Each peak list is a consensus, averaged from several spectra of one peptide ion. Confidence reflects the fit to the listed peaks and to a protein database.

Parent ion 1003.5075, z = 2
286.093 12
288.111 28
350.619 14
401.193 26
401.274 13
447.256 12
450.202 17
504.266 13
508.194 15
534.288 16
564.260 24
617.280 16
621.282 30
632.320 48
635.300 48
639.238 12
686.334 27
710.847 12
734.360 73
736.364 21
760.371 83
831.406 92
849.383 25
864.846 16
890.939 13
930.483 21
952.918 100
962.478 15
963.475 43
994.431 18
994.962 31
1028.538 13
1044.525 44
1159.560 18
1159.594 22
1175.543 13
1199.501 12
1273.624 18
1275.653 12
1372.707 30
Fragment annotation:
ion	m/z
y4	504.266
y5 +Q	632.320
y7 +GA	760.371
y8 +A	831.406
y9 +V	930.483
y10 +N	1044.525
y13^2 +VDL	686.334
b3 +SAE	288.111
b4 +I	401.193
b5 +Y	564.260
b6 +A	635.300
b7 +V	734.360
b8 +D	849.383
b9 +L	962.478
b11 +NV	1175.543
b6-H2O	617.280
prec-NH3^2	994.962
int. IYAV	447.256
Peptide: SAEIYAVDLNVAGAQEDLK (confident, 99%)
PTMs: none
Chemical formula: C87H140N22O32
Calculated mass: 2005.0004 Da
Intensity explained: 57%
Backbone bonds with an ion: 12 of 18
Residues whose order the peaks leave open: S1-E3, G13-A14, E16-K19

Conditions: The sample originates from Zea mays. These are CID spectra.